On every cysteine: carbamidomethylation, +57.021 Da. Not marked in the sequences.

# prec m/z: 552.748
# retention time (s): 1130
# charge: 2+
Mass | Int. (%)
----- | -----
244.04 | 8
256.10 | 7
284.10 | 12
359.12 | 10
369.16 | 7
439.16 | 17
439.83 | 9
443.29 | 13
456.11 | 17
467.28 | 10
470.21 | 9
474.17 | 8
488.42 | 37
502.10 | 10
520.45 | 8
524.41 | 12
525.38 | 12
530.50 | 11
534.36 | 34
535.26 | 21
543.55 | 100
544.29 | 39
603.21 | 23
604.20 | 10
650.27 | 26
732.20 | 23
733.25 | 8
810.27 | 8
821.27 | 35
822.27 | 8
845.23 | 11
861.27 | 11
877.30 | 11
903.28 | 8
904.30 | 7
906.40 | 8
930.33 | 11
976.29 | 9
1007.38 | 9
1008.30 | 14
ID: DQEEDEALR - 90%
Modifications: none; Elemental formula: C43H69N13O21; Theoretical neutral mass: 1103.4731 Da; Matched intensity: 41%; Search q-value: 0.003
What each peak is: {"244.04": "b2", "359.12": "y3", "470.21": "y4-H2O", "474.17": "a4", "488.42": "y4", "502.10": "b4", "543.55": "precursor-H2O++", "603.21": "y5", "604.20": "y5 M+1", "732.20": "y6", "733.25": "y6 M+1", "861.27": "y7", "930.33": "b8"}

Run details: Sample details: run type: standard; material: synthetic tryptic peptide pool. Instrument: Orbitrap Fusion ETD; fragmentation: CID. The fragment scans are low resolution (about ±0.5 m/z). The sample consists of synthetic peptides.